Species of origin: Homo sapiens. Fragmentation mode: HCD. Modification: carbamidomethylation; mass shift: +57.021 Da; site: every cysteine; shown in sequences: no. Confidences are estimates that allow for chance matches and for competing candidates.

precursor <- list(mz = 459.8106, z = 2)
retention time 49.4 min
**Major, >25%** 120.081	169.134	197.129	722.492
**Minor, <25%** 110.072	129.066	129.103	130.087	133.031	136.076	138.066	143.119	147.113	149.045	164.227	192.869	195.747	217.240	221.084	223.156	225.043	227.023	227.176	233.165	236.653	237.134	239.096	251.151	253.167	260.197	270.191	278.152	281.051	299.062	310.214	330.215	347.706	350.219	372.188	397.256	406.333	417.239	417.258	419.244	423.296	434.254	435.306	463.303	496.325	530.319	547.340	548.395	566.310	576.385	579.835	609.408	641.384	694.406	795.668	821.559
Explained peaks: immonium H (110.072) | y1-H2O (129.103) | y1-NH3 (130.087) | y1 (147.113) | a2 (169.134) | b2 (197.129) | int HL-CO (223.156) | int LL (227.176) | int VH (237.134) | int HL (251.151) | y2 (260.197) | b3 (310.214) | b6 2+ (330.215) | int LVH (350.219) | y3 (397.256) | b4 (423.296) | int LLVH (463.303) | y4 (496.325) | y5 (609.408) | y6 (722.492) | y7 (821.559)
First choice: PVLLVHLK
Confidence in the match: confident
Mods: none | Chemical formula: C45H79N11O9 | Explained intensity: 68% | Protein match: Ubiquitin carboxyl-terminal hydrolase 8 (USP8, P40818) | Location: 1005-1012 | Order taken from the database: none